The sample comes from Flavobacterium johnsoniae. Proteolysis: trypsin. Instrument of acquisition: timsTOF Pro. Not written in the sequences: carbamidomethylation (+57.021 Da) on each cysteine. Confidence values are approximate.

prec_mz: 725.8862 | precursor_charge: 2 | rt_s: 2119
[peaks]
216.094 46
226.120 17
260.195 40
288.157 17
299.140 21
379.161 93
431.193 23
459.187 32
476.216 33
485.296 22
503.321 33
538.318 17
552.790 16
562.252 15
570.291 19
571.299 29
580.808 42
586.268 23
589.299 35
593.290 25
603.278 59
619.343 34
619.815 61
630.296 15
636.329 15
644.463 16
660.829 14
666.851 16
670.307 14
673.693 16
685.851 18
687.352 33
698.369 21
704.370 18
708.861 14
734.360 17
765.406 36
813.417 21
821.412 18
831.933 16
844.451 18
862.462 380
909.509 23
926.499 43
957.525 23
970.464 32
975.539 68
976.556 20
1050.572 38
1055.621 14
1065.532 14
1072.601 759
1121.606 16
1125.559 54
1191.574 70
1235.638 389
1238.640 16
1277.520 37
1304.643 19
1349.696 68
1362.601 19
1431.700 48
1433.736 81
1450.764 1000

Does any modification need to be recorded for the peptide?
No modifications to list.

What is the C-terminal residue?
Lysine (K).

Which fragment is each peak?
ion	m/z
y2 +LK	260.195
y4 +KD	503.321
y6 +FD	765.406
y7 +P	862.462
y8 +L	975.539
y9 +P	1072.601
y10 +Y	1235.638
y11 +N	1349.696
b2 +TN	216.094
b3 +Y	379.161
b4 +P	476.216
b5 +L	589.299
b10	1191.574
b11 +L	1304.643
y4-H2O	485.296
y7-H2O	844.451
y8-H2O	957.525
y11-NH3 2+	666.851
b4-NH3	459.187
int. PLPFD	570.291
int. PFDKD	603.278

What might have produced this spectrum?
TNYPLPFDKDLK, near certain